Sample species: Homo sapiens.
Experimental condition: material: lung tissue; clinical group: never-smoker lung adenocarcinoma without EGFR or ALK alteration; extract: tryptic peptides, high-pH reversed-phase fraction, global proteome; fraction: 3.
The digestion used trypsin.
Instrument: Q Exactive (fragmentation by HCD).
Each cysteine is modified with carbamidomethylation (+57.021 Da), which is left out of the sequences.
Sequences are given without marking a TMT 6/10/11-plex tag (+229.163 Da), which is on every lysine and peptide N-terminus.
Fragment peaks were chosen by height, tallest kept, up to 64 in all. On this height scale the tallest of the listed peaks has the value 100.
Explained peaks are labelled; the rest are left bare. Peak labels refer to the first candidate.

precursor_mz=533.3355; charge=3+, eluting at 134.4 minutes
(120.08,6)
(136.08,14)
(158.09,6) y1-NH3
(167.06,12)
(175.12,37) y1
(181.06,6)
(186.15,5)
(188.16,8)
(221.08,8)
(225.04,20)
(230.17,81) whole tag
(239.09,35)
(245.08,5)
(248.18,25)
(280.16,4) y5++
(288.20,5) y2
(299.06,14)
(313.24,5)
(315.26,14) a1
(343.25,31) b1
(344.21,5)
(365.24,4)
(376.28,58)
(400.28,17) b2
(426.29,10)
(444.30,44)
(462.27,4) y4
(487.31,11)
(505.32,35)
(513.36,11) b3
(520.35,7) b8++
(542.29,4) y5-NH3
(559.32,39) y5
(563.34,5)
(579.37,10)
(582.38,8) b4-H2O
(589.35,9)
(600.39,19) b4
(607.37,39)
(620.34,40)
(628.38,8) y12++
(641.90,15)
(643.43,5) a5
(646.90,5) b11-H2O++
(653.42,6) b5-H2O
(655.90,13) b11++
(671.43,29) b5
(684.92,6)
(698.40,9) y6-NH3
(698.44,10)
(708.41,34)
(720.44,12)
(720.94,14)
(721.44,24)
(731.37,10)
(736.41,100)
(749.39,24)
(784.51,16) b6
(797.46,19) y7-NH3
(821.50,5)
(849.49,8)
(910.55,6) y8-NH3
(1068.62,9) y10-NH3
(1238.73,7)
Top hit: LGLSAIVRPSSIR (99%)
Monoisotopic mass: 1596.9878 Da | Precursor mass error: -2.0 ppm | Bonds covered: 10 of 12 | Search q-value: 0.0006 | Precursor neutral mass: 1596.985 Da